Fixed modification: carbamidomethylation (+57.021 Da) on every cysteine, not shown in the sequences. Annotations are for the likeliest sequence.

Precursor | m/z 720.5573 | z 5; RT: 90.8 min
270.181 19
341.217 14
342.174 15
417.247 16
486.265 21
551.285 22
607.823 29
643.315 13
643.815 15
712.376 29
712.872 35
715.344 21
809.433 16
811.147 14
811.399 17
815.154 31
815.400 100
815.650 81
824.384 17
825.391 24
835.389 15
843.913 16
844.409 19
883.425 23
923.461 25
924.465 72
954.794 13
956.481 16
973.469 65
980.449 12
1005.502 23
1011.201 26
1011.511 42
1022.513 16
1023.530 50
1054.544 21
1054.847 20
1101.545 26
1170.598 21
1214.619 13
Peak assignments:
y_7	809.433
y_8 +D	924.465
y_9 +V	1023.530
y_17++	1022.513
y_25+++	973.469
b_3 +NLN	342.174
Sequence: NLNPELGTDTDKEQWNEVHKQVVDSAYEVIK [about even, 60%]

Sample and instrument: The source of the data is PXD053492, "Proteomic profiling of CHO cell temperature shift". The sample is from Cricetulus griseus. The proteins were cleaved with trypsin. Instrument: Orbitrap Eclipse; fragmentation: HCD.